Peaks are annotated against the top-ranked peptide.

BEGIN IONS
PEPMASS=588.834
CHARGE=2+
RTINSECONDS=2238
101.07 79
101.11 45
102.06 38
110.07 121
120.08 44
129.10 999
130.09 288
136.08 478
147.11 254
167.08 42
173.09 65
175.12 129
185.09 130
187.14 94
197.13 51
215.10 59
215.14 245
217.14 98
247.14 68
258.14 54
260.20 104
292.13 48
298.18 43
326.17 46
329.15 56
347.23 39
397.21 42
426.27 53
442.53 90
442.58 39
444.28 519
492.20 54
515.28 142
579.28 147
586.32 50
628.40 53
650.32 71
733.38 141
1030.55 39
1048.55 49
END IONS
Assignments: y1 at 147.11; y2 at 260.20; y3 at 347.23; y4 at 444.28; y6 at 628.40; y9 at 1048.55; b6 at 733.38; b9 at 1030.55; y1-H2O at 129.10; y1-NH3 at 130.09; y4-H2O at 426.27; a1 at 101.11; int(LPS) at 298.18; int(QEA) at 329.15; int(YQEA) at 492.20; Q immonium at 101.07; E immonium at 102.06; Y immonium at 136.08
Plausible peptides: {"KYQEALPSLK": 0.99}
Formula: C54H89N13O16
Theoretical neutral mass: 1175.6550 Da
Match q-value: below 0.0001
Source protein: Restriction endonuclease type IV Mrr domain-containing protein (HMPREF9195_00396, A0AA87TFM8)
Protein positions: 178-187
Measured neutral mass: 1175.653 Da
Residues the ladder does not order: Y2-E4, A5-L6

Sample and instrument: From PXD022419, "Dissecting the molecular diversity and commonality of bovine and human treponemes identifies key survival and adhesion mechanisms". The digest was prepared with trypsin. Measurements were performed with Q Exactive as the instrument.